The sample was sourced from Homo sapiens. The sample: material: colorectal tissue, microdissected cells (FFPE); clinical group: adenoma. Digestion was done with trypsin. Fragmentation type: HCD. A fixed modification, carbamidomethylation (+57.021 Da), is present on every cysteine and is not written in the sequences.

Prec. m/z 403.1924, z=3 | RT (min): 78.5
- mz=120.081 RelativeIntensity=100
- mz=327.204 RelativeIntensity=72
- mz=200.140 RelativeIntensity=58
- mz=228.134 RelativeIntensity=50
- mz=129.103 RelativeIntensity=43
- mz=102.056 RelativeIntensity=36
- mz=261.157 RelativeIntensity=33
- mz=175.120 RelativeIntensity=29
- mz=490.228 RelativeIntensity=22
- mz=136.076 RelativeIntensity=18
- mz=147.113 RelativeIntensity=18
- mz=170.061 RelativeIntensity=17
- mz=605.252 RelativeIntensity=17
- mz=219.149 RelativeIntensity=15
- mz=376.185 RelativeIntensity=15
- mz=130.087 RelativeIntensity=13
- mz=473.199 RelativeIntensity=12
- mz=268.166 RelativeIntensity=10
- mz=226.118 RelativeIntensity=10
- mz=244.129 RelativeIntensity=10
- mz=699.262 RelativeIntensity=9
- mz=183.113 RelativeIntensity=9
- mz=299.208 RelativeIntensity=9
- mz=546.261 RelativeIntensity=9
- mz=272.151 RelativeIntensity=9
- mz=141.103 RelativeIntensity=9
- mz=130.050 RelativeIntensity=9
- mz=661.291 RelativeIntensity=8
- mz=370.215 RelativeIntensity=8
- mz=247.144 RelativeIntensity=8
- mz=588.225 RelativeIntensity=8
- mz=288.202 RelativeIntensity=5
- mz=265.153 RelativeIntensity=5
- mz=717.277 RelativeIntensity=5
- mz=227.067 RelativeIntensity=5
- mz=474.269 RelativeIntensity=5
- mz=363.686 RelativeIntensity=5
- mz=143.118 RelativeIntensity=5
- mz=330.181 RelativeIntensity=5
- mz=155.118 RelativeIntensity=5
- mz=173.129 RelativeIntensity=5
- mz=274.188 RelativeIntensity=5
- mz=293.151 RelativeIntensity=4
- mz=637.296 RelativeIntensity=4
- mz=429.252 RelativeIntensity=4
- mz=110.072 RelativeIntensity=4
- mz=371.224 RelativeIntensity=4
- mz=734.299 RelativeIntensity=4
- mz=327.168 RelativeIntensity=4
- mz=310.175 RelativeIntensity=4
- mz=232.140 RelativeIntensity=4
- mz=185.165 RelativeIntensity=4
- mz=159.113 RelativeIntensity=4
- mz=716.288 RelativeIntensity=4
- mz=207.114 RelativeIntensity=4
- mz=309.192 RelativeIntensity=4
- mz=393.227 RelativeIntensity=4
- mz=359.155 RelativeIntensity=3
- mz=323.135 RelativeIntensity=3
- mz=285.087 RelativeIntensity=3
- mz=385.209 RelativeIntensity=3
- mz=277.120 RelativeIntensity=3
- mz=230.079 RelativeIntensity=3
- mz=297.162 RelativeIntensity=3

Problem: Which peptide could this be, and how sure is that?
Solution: NLVFEDNDNK
Confidence in the match: firm

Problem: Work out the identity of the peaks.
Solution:
* 102.056 = imm E
* 120.081 = imm F
* 129.103 = y1-H2O
* 130.087 = y1-NH3
* 147.113 = y1
* 200.140 = a2
* 219.149 = internal-VF-CO
* 228.134 = b2
* 230.079 = internal-DN
* 244.129 = y2-NH3
* 247.144 = internal-VF
* 261.157 = y2
* 277.120 = internal-FE
* 299.208 = a3
* 309.192 = b3-H2O
* 310.175 = b3-NH3
* 327.204 = b3
* 359.155 = y3-NH3
* 376.185 = y3
* 473.199 = y4-NH3
* 474.269 = b4
* 490.228 = y4
* 588.225 = y5-NH3
* 605.252 = y5
* 716.288 = y6-H2O
* 717.277 = y6-NH3
* 734.299 = y6

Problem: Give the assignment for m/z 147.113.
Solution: The ion observed at m/z 147.113 is y1. It represents the last residue (K), charge 1+.

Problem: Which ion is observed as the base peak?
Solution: That's imm F at m/z 120.081, in other words the immonium ion of phenylalanine.

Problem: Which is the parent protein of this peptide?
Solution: Plakophilin-2 (PKP2, Q99959), residues 421 to 430.

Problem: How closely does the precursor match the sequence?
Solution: Using the theoretical m/z of 403.1912, one obtains an error of +3.1 ppm.